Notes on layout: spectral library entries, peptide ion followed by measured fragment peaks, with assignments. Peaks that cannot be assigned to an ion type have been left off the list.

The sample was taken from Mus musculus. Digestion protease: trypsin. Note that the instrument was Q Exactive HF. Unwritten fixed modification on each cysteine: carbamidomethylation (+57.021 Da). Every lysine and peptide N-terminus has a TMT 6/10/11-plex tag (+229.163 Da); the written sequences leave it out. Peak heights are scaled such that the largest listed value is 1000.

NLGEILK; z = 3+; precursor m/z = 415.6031
187.07 [38] [int. GE] 230.17 [398] [whole tag] 316.22 [104] [a1] 344.21 [535] [b1] 359.25 [27] [y1-NH3]
376.28 [1000] [y1] 429.30 [160] [a2] 457.30 [315] [b2] 486.32 [26] [a3] 489.36 [586] [y2]
497.29 [17] [b3-NH3] 514.32 [501] [b3] 602.44 [61] [y3] 615.37 [388] [a4] 626.33 [27] [b4-NH3]
643.36 [688] [b4] 728.45 [26] [a5] 756.44 [16] [b5]
Confidence: confident, 99%

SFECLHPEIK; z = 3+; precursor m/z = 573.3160
120.08 [85] [imm(F)] 133.04 [136] [imm(C(cam))] 230.17 [1000] [whole tag] 317.20 [135] [b1] 358.23 [43] [y4++]
376.28 [825] [y1] 436.27 [65] [a2] 464.27 [202] [b2] 489.36 [409] [y2] 565.32 [111] [a3]
593.31 [565] [b3] 600.39 [88] [y3-H2O] 618.40 [225] [y3] 715.46 [362] [y4] 725.35 [367] [a4]
753.34 [626] [b4] 838.43 [151] [a5] 866.43 [131] [b5]
Confidence: confident, 99%